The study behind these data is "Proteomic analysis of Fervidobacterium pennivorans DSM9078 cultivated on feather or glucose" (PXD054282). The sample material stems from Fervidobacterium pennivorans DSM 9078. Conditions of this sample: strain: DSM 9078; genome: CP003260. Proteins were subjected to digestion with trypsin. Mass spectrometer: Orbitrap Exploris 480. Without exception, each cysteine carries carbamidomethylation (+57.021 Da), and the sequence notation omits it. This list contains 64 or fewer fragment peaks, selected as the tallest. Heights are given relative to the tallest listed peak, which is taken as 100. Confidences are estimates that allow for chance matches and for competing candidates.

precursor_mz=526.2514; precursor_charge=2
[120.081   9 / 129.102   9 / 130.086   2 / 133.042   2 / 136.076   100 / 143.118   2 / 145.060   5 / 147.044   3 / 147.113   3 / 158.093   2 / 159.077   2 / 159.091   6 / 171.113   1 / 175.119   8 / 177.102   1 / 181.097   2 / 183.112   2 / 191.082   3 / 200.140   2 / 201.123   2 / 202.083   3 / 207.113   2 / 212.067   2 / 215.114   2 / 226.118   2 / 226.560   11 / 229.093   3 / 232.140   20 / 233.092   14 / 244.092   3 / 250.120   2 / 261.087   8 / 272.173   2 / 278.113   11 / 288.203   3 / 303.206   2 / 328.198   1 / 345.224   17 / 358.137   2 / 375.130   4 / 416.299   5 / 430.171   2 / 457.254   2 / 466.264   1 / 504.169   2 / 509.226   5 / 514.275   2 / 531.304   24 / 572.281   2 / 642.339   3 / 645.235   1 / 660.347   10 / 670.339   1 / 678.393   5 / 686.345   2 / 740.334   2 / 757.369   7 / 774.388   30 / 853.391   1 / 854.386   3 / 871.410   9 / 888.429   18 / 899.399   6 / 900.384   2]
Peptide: YNNEWLGR
Est. probability: 99%
Molecular formula: C47H66N14O14 | Bond coverage: 7 of 7 | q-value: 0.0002 | Stretches of unproven order: none
Peak identities: 136.076 [imm. Y], 774.388 [y6], 531.304 [y4], 232.140 [y2], 888.429 [y7], 345.224 [y3], 278.113 [b2], 660.347 [y5], 871.410 [y7-NH3], 261.087 [b2-NH3], 175.119 [y1], 159.091 [imm. W], 375.130 [b3-NH3], 244.092 [internal NE], 229.093 [internal NN], 642.339 [y5-H2O], 250.120 [a2], 430.171 [internal NEW], 514.275 [y4-NH3], 143.118 [internal LG-CO], 215.114 [y2-NH3], 504.169 [b4-NH3], 158.093 [y1-NH3], 358.137 [internal NNE], 328.198 [y3-NH3], 171.113 [internal LG]